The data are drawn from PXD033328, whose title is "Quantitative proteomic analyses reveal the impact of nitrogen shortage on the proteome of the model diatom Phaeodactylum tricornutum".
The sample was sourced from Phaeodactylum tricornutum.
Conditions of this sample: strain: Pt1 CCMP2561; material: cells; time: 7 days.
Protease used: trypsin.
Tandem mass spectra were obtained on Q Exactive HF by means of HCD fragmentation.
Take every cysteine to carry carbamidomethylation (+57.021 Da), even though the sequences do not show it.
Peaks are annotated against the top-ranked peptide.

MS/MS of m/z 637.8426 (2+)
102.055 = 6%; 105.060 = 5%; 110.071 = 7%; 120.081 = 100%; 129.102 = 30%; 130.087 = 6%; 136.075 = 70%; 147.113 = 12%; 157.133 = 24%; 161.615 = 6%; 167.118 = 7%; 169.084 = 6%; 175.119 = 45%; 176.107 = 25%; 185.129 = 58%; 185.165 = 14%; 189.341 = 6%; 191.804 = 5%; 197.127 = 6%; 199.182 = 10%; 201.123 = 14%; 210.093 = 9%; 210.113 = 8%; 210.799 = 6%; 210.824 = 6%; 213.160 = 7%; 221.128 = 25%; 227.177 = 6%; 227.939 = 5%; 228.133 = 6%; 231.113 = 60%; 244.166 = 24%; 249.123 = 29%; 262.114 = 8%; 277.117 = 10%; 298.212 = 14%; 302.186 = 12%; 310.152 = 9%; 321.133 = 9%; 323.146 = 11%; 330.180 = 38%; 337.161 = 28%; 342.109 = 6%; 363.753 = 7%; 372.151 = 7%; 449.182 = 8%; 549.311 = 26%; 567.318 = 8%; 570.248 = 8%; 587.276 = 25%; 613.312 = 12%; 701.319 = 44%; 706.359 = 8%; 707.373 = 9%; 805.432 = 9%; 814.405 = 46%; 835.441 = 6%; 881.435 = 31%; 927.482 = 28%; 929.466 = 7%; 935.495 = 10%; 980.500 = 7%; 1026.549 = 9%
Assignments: {"175.119": "y1", "587.276": "y5", "701.319": "y6", "814.405": "y7", "927.482": "y8", "1026.549": "y9", "249.123": "b2", "570.248": "y5-NH3", "231.113": "b2-H2O", "330.180": "b3-H2O", "221.128": "a2", "185.165": "internal VL-CO", "199.182": "internal LL-CO", "201.123": "internal TV", "213.160": "internal VL", "227.177": "internal LL", "228.133": "internal LN", "102.055": "imm E", "120.081": "imm F"}
First choice: FTVLLNGPEER
Reliability: firm, 99%
Modified residues: none | Calculated mass: 1273.6667 Da | Share of listed intensity explained: 47% | Bonds covered: 6 of 10 | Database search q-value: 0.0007 | Observed mass: 1273.671 Da